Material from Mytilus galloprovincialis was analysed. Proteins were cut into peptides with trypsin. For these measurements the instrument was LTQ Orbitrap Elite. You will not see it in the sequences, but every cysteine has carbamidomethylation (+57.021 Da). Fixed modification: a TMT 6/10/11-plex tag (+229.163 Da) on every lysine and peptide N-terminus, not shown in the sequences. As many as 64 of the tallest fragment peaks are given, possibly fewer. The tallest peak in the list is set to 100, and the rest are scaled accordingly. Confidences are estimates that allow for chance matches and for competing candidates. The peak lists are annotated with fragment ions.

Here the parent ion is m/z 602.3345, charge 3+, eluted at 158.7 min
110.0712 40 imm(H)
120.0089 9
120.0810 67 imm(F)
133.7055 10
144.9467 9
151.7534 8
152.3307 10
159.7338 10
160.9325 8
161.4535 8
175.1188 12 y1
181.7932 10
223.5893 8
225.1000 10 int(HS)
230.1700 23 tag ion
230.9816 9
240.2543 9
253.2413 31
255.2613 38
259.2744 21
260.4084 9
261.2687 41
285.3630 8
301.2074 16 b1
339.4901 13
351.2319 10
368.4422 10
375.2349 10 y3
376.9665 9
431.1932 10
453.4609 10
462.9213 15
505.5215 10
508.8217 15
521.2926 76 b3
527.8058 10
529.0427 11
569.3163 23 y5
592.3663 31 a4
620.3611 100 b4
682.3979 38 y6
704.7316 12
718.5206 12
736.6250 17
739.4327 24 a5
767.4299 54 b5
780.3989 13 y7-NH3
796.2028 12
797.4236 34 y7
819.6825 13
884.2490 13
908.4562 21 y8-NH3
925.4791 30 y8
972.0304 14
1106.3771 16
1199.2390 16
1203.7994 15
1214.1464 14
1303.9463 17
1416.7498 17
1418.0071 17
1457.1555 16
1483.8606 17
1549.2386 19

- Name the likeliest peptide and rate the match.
  AYGVFLQDLGHSLR
Confidence in the match: 0.99